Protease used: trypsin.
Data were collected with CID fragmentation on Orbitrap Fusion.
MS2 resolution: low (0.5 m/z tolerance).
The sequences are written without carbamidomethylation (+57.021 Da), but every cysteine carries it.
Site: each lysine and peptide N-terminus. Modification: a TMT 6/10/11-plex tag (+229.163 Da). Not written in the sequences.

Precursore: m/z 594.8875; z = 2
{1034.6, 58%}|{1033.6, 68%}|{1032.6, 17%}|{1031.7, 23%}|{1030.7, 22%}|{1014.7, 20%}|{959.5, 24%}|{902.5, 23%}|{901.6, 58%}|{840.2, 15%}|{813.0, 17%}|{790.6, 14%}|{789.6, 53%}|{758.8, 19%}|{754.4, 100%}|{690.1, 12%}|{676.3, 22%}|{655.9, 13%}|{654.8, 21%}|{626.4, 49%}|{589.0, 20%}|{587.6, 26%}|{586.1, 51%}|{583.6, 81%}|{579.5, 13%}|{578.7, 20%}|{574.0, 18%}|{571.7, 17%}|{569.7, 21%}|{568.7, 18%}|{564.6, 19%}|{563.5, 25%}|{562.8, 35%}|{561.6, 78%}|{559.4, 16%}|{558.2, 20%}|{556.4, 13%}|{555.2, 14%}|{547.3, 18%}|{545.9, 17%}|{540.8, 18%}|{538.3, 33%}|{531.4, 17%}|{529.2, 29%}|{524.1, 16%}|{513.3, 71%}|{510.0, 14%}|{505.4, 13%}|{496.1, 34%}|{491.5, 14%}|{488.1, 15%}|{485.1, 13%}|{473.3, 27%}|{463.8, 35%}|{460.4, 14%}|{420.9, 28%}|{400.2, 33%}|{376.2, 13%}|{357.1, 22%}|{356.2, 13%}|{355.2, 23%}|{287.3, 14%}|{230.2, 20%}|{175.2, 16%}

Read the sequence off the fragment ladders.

Precursor record: m/z 594.8875 | charge 2+ | neutral mass 1187.760 Da.

The y-ion series, read from the C-terminus, with a start of 19.018 (water plus a proton):
y1 175.2: +156.2 = R
y? 563.5: +388.3 = an unassigned stretch
y? 676.3: +112.8 = L/I
y? 789.6: +113.3 = L/I
From the final y ion to the full peptide (MH+): 399.2 = a mass that would fit A + V, or G + L/I, after taking off the terminal +229.16

From a start of one proton (1.007), the b ions read from the N-terminal end:
b1 287.3: +286.3 = G with the terminal +229.16
b2 400.2: +112.9 = L/I
b3 513.3: +113.1 = L/I
b4 626.4: +113.1 = L/I
b5 754.4: +128.0 = Q
b6 901.6: +147.2 = F
b7 1014.7: +113.1 = L/I
From the last b ion up to MH+ less water: 156.1 = R

The spectrum matches GIILQFIR, whose calculated mass is 1187.759 Da. The ladders do not distinguish L from I.

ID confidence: very strong
Assigned peaks: 175.2 -> y1, 287.3 -> b1, 400.2 -> b2, 513.3 -> b3, 563.5 -> y4, 586.1 -> p-H2O(2+), 626.4 -> b4, 676.3 -> y5, 754.4 -> b5, 789.6 -> y6, 790.6 -> y6 iso1, 901.6 -> b6, 1014.7 -> b7